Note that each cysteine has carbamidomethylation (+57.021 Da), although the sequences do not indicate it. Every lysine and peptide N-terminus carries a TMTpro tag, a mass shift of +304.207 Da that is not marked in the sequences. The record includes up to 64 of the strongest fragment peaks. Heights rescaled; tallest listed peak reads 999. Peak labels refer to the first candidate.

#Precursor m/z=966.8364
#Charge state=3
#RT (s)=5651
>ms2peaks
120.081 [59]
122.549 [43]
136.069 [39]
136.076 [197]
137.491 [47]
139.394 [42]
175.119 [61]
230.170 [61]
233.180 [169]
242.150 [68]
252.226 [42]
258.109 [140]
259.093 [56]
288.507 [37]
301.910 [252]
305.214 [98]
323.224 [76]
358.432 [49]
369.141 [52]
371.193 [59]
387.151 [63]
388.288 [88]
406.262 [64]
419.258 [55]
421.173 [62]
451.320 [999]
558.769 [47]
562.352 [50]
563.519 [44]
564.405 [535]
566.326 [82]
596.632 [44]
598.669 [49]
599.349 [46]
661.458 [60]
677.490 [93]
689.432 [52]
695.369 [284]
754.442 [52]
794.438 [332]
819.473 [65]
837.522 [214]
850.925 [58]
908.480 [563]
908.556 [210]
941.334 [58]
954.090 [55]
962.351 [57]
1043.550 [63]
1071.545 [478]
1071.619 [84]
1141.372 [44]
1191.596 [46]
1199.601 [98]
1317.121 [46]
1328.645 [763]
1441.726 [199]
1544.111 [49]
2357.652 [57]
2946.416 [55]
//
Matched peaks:
- y(1) +K, 451.320
- y(2) +L, 564.405
- y(3) +L, 677.490
- y(4) +C, 837.522
- y(5) +A, 908.556
- y(6) +Y, 1071.619
- b(1) +N, 419.258
- b(2) +F, 566.326
- b(3) +E, 695.369
- b(4) +V, 794.438
- b(5) +N, 908.480
- b(6) +Y, 1071.545
- b(7) +Q, 1199.601
- b(8) +E, 1328.645
- b(9) +L, 1441.726
- a(6), 1043.550
- internal LQ, 242.150
- internal QE, 258.109
- internal EE, 259.093
- internal QEE-18, 369.141
- internal QEL, 371.193
- internal QEE, 387.151
- internal YQE, 421.173
- imm(F), 120.081
- imm(Y), 136.076
- cleaved tag, 305.214
First choice: NFEVNYQELQEEYACLLK (very high, 99%)
Elemental formula: C118[13C]14H202N26[15N]4O40S; Precursor mass error: +3.7 ppm; Backbone bonds with an ion: 15 of 17; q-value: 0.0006; Residues the ladder does not order: Q10-E12

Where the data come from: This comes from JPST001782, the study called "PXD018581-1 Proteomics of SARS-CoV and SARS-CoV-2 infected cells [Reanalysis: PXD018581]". Samples were multiplexed with TMT labelling, so each run holds several conditions. Experimental condition: organism: Homo sapiens; strain: H1299; material: cells. Protein digestion was performed with trypsin. Spectra were acquired on Q Exactive HF-X.